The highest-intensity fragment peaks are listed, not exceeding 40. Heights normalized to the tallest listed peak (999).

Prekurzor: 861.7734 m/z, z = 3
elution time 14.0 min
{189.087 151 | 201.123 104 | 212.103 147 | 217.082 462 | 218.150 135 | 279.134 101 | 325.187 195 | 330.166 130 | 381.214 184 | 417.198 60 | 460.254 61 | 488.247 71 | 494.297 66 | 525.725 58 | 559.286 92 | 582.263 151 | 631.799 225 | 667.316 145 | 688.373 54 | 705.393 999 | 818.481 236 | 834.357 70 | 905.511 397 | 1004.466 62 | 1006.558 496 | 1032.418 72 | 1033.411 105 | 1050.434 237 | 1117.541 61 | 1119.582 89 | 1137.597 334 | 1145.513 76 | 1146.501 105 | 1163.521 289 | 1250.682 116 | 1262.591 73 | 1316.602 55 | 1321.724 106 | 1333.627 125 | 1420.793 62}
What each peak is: nothing assigned
Match: not identified
Neutral mass: 2582.298 Da

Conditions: Digestion: trypsin. Measured on Q Exactive HF.